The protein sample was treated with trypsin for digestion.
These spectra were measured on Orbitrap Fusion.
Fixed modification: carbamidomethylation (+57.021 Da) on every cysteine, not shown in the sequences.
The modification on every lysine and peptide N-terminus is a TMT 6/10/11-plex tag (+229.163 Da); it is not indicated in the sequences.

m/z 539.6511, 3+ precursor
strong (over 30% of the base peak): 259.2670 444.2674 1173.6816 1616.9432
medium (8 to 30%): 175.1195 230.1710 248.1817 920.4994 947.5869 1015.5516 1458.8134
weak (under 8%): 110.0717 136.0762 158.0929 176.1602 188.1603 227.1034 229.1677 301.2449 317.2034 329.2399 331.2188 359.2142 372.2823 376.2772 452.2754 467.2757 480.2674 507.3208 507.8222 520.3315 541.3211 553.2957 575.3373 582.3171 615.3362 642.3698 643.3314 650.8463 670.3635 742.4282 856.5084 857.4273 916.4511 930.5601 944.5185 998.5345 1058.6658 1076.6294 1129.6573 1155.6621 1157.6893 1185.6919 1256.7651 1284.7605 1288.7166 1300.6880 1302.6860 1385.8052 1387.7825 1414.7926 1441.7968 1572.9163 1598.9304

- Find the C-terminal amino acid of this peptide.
  Arginine [R].

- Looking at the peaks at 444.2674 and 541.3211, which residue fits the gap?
  Gap of 97.0537 observed, consistent with residue mass 97.0528 for proline (P).

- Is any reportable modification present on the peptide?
  No.

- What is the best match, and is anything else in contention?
  * VDPETGKVTGR 0.99

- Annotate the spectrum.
  158.0929 y1-NH3 | 175.1195 y1 | 230.1710 intact tag | 301.2449 a1 | 329.2399 b1 | 444.2674 b2 | 541.3211 b3 | 642.3698 a4 | 670.3635 b4 | 742.4282 PETGK internal | 930.5601 y7-NH3 | 947.5869 y7 | 1076.6294 y8 | 1155.6621 y9-H2O | 1157.6893 a7 | 1173.6816 y9 | 1185.6919 b7 | 1256.7651 a8 | 1284.7605 b8 | 1288.7166 y10 | 1385.8052 b9 | 1616.9432 p

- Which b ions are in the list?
  b1, b2, b3, b4, b7, b8 and b9.

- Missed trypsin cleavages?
  Cleavage was missed after K7, for a total of 1.

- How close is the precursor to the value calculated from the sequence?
  Using the theoretical m/z of 539.6506, one obtains an error of +1.0 ppm.